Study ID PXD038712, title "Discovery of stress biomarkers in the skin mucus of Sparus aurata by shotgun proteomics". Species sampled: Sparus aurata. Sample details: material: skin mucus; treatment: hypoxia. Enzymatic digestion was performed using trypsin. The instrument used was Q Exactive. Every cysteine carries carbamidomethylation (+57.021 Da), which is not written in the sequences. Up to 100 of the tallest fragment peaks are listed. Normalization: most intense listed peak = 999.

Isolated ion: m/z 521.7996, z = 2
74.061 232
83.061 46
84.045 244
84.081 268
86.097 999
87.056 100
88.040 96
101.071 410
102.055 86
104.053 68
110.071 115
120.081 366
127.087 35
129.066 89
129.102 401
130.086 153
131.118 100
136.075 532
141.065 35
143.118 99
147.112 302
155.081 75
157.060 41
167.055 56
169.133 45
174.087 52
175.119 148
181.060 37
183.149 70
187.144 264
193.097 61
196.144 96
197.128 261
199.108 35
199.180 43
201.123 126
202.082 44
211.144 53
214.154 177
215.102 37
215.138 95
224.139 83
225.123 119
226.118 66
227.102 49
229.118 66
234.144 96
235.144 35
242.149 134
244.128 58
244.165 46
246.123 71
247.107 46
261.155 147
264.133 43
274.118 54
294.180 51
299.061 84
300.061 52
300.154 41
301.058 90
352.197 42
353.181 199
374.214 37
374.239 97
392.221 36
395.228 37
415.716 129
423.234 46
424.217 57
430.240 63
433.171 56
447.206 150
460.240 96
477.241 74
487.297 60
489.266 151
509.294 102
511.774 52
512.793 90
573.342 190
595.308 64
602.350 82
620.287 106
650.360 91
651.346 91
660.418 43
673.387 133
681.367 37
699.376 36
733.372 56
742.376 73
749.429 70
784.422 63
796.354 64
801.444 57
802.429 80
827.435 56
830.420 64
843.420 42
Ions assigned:
y1 147.112
y2 261.155
y3 374.239
y4 489.266
y5 602.350
y6 673.387
y7 801.444
b2 242.149
y1-H2O 129.102
y1-NH3 130.086
y2-NH3 244.128
y7-NH3 784.422
y7-H2O 2+ 392.221
b2-H2O 224.139
b2-NH3 225.123
b3-H2O 352.197
b3-NH3 353.181
b4-H2O 423.234
b4-NH3 424.217
b6-H2O 651.346
a1 101.071
a2 214.154
prec-H2O 2+ 512.793
int(AID) 300.154
immonium Q-NH3 84.045
immonium K-NH3 84.081
immonium L/I 86.097
immonium N 87.056
immonium D 88.040
Plausible peptides:
- QLQAIDLNK - firm, 99%
PTMs: none; Molecular formula: C45H79N13O15; Error: +2.7 ppm; Matched intensity: 44%; Bonds covered: 7 of 8; Protein match: Signal recognition particle subunit SRP72 (SRP72, A0A671UWD8); Location: 298-306; Protein's organism: Sparus aurata; Precursor neutral mass: 1041.585 Da; Order not shown by the fragments: Q1-L2
Apparently also in the isolation window: NSTFAETFK/2 at m/z 522.75, with b2 202.082, y2 294.180, y3 395.228, y5 595.308, y6 742.376, y7 843.420